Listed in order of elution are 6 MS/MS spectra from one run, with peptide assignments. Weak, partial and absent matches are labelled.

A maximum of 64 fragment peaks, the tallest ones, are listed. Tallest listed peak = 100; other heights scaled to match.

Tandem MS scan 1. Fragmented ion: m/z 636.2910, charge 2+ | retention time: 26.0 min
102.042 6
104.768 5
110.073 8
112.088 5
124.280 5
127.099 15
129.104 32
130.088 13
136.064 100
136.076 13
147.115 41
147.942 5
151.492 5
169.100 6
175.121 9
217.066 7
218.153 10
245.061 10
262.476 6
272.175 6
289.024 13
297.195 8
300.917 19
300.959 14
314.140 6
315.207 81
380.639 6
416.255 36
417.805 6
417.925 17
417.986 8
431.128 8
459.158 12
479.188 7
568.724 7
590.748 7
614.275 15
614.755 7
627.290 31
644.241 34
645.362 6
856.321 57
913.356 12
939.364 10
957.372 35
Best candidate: no reliable match

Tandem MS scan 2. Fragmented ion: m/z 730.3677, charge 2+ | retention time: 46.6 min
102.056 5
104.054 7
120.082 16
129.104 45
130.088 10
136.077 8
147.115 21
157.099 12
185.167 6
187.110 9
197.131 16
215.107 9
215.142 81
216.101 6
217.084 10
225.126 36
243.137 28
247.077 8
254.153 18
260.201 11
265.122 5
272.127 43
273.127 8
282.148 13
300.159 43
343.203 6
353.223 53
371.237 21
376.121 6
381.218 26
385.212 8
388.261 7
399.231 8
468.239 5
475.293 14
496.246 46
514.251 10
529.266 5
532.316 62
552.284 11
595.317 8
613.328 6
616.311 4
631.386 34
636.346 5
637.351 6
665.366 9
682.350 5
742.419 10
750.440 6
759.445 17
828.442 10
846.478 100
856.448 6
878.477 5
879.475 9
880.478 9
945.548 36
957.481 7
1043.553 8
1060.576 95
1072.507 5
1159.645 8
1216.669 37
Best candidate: unassigned

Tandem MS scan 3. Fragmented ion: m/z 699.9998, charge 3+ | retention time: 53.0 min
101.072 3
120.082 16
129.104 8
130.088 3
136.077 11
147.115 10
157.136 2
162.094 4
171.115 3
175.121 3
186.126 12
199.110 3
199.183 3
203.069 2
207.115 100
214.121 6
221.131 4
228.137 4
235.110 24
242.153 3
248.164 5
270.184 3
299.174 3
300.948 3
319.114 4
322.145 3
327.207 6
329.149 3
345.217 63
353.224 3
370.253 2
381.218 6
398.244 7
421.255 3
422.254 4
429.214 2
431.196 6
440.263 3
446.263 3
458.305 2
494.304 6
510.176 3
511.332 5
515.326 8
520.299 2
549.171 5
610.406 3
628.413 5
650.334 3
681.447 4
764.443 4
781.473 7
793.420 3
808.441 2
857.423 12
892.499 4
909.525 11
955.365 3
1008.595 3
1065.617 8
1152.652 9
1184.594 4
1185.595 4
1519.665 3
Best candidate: no confident match

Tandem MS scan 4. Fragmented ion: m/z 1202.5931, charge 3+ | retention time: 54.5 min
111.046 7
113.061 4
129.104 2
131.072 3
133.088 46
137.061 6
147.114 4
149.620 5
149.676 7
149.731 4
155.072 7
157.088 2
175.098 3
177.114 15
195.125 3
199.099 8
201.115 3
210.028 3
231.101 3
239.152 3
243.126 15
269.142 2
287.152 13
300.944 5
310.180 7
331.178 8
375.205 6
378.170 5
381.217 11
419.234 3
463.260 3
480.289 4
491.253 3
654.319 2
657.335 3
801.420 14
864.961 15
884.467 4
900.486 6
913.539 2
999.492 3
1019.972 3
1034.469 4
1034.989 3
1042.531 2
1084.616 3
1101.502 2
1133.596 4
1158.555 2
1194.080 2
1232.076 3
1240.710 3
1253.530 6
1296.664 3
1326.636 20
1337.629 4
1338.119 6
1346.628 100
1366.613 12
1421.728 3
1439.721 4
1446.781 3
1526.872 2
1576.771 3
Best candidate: unassigned

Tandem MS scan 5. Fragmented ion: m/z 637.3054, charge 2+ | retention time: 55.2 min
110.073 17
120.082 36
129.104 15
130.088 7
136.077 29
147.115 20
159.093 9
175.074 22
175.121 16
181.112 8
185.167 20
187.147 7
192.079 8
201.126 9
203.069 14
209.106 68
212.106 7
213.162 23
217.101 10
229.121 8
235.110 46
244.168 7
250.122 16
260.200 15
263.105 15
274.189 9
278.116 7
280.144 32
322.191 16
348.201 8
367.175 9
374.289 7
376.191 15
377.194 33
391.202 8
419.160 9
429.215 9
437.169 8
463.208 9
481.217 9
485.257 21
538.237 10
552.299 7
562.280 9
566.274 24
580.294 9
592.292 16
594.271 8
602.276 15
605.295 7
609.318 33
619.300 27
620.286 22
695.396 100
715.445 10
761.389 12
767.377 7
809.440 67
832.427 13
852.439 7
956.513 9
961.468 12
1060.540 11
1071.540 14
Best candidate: none found

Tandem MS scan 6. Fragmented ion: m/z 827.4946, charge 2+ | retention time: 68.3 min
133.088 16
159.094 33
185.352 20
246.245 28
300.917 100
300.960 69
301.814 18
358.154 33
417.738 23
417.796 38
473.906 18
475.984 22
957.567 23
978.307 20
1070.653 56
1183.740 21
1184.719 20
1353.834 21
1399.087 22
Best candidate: WNGLIIETLLISGPK, 0.90
PTMs: none
Precursor mass error: +14.8 ppm
Share of listed intensity explained: 31%
Peak annotations: 957.567: y9, 1070.653: y10, 1183.740: y11, 1353.834: y13, 358.154: b3, 159.094: immonium W

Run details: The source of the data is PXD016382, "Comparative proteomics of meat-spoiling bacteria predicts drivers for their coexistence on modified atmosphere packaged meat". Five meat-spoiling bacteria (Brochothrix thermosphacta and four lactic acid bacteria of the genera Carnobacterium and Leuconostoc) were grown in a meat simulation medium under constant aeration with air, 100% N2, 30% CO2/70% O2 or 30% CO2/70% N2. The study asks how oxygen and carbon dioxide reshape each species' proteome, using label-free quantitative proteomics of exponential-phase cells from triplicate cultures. Digestion: trypsin. Run on Q Exactive HF-X, fragmented with HCD.